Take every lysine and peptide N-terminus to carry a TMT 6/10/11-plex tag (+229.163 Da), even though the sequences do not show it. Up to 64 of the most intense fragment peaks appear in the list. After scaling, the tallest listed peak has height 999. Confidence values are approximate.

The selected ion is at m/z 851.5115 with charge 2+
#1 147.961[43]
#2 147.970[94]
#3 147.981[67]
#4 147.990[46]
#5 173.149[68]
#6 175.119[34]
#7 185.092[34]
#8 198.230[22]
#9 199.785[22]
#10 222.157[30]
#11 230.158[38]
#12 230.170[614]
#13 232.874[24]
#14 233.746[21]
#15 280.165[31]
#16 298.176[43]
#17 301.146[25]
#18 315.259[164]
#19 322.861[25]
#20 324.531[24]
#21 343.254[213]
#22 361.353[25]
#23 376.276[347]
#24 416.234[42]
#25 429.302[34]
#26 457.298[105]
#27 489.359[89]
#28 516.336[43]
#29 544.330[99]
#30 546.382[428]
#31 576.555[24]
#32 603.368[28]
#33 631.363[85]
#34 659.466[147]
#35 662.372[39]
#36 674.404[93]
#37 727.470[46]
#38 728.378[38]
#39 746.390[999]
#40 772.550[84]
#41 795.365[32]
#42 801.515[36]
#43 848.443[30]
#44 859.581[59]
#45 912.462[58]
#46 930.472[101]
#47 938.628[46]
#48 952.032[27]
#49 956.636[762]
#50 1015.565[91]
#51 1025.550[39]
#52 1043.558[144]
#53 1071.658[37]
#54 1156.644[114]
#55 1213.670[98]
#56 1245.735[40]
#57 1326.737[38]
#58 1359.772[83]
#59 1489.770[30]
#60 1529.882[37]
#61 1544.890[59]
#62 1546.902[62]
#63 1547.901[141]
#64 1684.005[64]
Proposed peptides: {"LNSSDPSLIGLK": "high, 99%"}
Chemical formula: C70[13C]8H134N16[15N]2O23 | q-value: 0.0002 | Neutral mass: 1701.008 Da | Order not shown by the fragments: none
Explained peaks:
376.276: y(1)
489.359: y(2)
546.382: y(3)
659.466: y(4)
772.550: y(5)
859.581: y(6)
956.636: y(7)
1071.658: y(8)
1245.735: y(10)
1359.772: y(11)
343.254: b(1)
457.298: b(2)
544.330: b(3)
631.363: b(4)
746.390: b(5)
930.472: b(7)
1043.558: b(8)
1156.644: b(9)
1213.670: b(10)
1326.737: b(11)
938.628: y(7)-H2O
728.378: b(5)-H2O
912.462: b(7)-H2O
1025.550: b(8)-H2O
315.259: a(1)
429.302: a(2)
516.336: a(3)
603.368: a(4)
1015.565: a(8)
185.092: PS internal
280.165: PSL-H2O internal
298.176: PSL internal
230.170: whole tag

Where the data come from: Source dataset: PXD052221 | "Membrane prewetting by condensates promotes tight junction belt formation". Sampled organism(s): Canis lupus familiaris. Experimental condition: strain: MDCK-II. Protein cleavage by trypsin. Instrument of acquisition: Orbitrap Fusion Lumos.